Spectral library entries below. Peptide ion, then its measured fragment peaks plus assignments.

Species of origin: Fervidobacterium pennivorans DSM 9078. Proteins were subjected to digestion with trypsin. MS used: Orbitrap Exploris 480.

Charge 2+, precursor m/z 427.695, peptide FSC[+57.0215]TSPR
```
'740.332': 28
'722.320': 4
'717.305': 3
'707.313': 44 y6
'689.307': 4 y6-H2O
'683.306': 4
'665.301': 2
'620.407': 2
'620.281': 37 y5
'616.382': 7
'590.287': 4
'585.260': 3
'568.242': 3
'555.266': 3
'554.270': 13
'545.335': 3
'460.251': 21 y4
'439.193': 2
'432.257': 4
'419.725': 3
'410.239': 3
'400.228': 6
'383.204': 6
'377.129': 3 b3-H2O
'364.191': 11
'359.203': 7 y3
'359.028': 7
'342.179': 2 y3-NH3
'339.202': 3
'311.140': 3
'310.643': 4 y5++
'284.136': 20
'283.103': 3
'272.171': 7 y2
'257.163': 5
'256.134': 2
'255.145': 8 y2-NH3
'248.069': 2 int(SC[+57.0215])
'240.099': 3
'235.107': 7 b2
'227.114': 7
'226.574': 5
'226.542': 17
'224.138': 3
'212.103': 4
'208.951': 3
'207.113': 25 a2
'187.107': 4
'187.071': 4
'186.123': 8
'175.119': 8 y1
'171.113': 20
'169.097': 3
'165.089': 3
'162.091': 6
'157.134': 3
'156.077': 31
'147.113': 6
'143.118': 7
'136.075': 3
'133.043': 9 imm. C(cam)
'130.086': 4
'129.102': 24
'120.081': 100 imm. F
```
Posterior probability: 99%

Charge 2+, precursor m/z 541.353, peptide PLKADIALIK
```
'1066.605': 18
'985.648': 14
'984.657': 18
'953.517': 33
'882.479': 17
'877.406': 11
'871.559': 60 y8
'822.505': 26 b8
'796.357': 10
'778.340': 16
'760.332': 10
'753.438': 14
'743.463': 48 y7
'725.455': 18 y7-H2O
'709.426': 20 b7
'672.428': 11 y6
'612.371': 21
'590.847': 11
'590.347': 10
'557.402': 10 y5
'533.803': 13
'484.275': 18
'477.264': 13
'461.236': 11
'445.208': 10
'443.227': 17
'441.744': 10
'436.286': 17 y8++
'435.189': 9
'371.193': 12 int(ADIA)
'362.170': 25
'344.159': 45
'334.138': 11
'330.165': 19
'303.213': 9
'300.155': 13 int(ADI)
'261.123': 17
'260.196': 19 y2
'242.186': 13 y2-H2O
'233.128': 14
'229.119': 10
'227.175': 33
'226.571': 33
'226.538': 58
'217.082': 32
'211.144': 25 b2
'205.097': 38
'201.123': 17
'199.180': 35
'189.123': 58
'189.087': 15
'185.128': 14
'183.149': 96 a2
'177.102': 73
'175.119': 14
'171.076': 9
'159.092': 13
'157.134': 10
'147.113': 39 y1
'143.081': 15
'136.075': 19
'130.086': 26 y1-NH3
'129.102': 100 y1-H2O
'120.081': 57
```
Posterior probability: 99%

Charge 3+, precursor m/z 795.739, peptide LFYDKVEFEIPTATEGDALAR
```
'1377.674': 15
'1284.652': 20 b10
'1268.661': 8
'1171.568': 34 b9
'1154.618': 8
'1101.553': 100 y11
'1087.537': 7
'1086.560': 8
'1083.550': 26 y11-H2O
'1077.555': 8
'1042.526': 11 b8
'1024.504': 10
'1014.487': 16
'1004.502': 40 y10
'995.017': 7
'986.488': 9 y10-H2O
'980.497': 7
'959.506': 6
'938.481': 8
'929.464': 8
'924.471': 6
'911.416': 16
'903.453': 48 y9
'895.457': 14 b7
'885.572': 8
'832.416': 50 y8
'817.398': 7
'816.398': 7
'782.377': 7
'774.490': 16
'766.414': 16 b6
'748.384': 9
'731.368': 27 y7
'718.335': 9
'717.326': 6
'716.367': 7
'667.345': 7 b5
'644.417': 8
'635.317': 7
'617.301': 8
'602.326': 40 y6
'551.280': 42 y11++
'542.278': 10 y11-H2O++
'430.278': 27 y4
'277.119': 7 int(EF)
'270.145': 6 int(PTA)
'261.160': 20 b2
'252.134': 15 int(PTA-H2O)
'233.165': 32 a2
'226.560': 17
'215.139': 13
'213.159': 7
'213.086': 8
'199.108': 22 int(PT)
'187.144': 12
'185.165': 21
'183.149': 9
'181.097': 20 int(PT-H2O)
'175.119': 26 y1
'171.113': 26 int(PT-CO)
'147.113': 7
'136.076': 20 imm. Y
'129.102': 28
'120.081': 56 imm. F
```
Posterior probability: 99%

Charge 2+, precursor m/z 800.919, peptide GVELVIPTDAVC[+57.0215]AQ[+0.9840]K
```
'1315.700': 3 y12
'1202.611': 12 y11
'1169.633': 4
'1103.542': 39 y10
'1063.557': 2
'990.458': 100 y9
'972.440': 3 y9-H2O
'960.546': 2
'944.525': 3
'893.405': 4 y8
'844.345': 6
'792.354': 3 y7
'715.307': 3
'677.330': 8 y6
'644.267': 3
'611.380': 3 b6
'606.294': 5 y5
'597.323': 2
'583.387': 3
'566.351': 3
'517.299': 2
'512.312': 7
'507.224': 17 y4
'498.295': 23 b5
'495.732': 5 y9++
'484.241': 6 int(PTDAV)
'470.300': 10 a5
'467.289': 2
'456.245': 2
'453.272': 5
'399.225': 39 b4
'385.215': 3
'385.171': 4 int(PTDA)
'381.214': 4 b4-H2O
'371.231': 7 a4
'354.206': 4
'342.204': 8 int(VEL)
'340.189': 3
'334.141': 4
'324.193': 3 int(VEL-H2O)
'319.161': 3
'314.134': 3 int(PTD)
'286.141': 38 b3
'276.167': 4
'270.182': 3
'243.135': 9 int(EL)
'229.119': 2 int(VE)
'226.570': 3
'226.537': 3
'226.153': 2
'215.140': 9 int(EL-CO)
'213.160': 6 int(LV)
'205.098': 5
'187.145': 11
'185.165': 3 int(LV-CO)
'183.150': 2
'177.103': 5
'175.121': 2
'157.098': 26 b2
'147.113': 5 y1
'136.076': 7
'130.087': 3 y1-NH3
'129.103': 31 a2
'120.081': 5
```
Posterior probability: 98%